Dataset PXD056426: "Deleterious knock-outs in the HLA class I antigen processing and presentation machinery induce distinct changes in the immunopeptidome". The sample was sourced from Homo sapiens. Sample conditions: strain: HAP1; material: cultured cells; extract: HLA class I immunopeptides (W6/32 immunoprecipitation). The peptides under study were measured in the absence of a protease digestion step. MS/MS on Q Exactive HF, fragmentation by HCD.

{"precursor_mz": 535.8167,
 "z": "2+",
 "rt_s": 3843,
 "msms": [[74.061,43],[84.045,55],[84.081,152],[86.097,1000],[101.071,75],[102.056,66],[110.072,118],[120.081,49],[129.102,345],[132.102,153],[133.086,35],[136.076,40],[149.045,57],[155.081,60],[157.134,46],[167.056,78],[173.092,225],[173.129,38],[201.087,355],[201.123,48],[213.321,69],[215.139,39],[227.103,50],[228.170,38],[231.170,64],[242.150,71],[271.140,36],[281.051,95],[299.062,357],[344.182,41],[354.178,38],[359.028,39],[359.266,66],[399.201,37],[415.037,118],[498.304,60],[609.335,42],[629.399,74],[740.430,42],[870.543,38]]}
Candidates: {"AEIQGNVKVL": 0.99}
Intensity explained: 57% | Bond coverage: 5 of 9 | Protein's organism: Homo sapiens | Observed mass: 1069.619 Da | Residues whose order the peaks leave open: A1-E2, I3-Q4, G5-V7
Fragment matches: 86.097 Imm-L/I | 201.087 b2 | 173.092 a2 | 132.102 y1 | 84.081 Imm-K-NH3 | 101.071 Imm-Q | 629.399 y6 | 242.150 int(IQ) | 359.266 y3 | 102.056 Imm-E | 231.170 y2 | 84.045 Imm-E-H2O | 740.430 y7-NH3 | 870.543 y8 | 228.170 int(VK) | 399.201 int(QGNV) | 271.140 int(GNV)